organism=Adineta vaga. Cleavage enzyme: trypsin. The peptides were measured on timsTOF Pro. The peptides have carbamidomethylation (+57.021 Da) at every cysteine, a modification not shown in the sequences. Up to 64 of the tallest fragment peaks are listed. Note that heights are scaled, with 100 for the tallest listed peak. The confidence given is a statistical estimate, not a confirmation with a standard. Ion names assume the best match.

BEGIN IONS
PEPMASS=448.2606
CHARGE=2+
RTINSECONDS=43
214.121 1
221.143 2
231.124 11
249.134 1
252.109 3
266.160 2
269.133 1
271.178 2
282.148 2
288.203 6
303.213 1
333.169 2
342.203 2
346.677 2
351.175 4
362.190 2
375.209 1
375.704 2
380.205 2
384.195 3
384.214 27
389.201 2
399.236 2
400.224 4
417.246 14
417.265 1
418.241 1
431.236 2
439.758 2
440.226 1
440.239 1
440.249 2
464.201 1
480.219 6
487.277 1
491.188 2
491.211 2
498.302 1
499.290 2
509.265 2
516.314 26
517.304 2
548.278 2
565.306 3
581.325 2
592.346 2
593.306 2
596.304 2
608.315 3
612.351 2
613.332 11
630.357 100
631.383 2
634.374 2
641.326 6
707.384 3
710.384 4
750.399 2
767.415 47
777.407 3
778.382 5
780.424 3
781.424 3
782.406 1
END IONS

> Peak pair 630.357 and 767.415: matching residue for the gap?
The peaks are 137.058 apart, matching histidine (H) with residue mass 137.059.

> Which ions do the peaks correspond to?
* 288.203 = y2 +LR
* 417.246 = y3 +E
* 516.314 = y4 +V
* 630.357 = y5 +N
* 767.415 = y6 +H
* 384.214 = y6²⁺
* 266.160 = b2 +KH
* 380.205 = b3 +N
* 608.315 = b5 +VE
* 271.178 = y2-NH3
* 399.236 = y3-H2O
* 400.224 = y3-NH3
* 498.302 = y4-H2O
* 499.290 = y4-NH3
* 612.351 = y5-H2O
* 613.332 = y5-NH3
* 375.209 = y6-H2O²⁺
* 249.134 = b2-NH3
* 362.190 = b3-H2O
* 252.109 = int(HN)
* 342.203 = int(VEL)
* 351.175 = int(HNV)
* 480.219 = int(HNVE)

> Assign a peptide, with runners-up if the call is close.
KHNVELR (confidence 0.99)

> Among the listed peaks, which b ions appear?
b2, b3 and b5.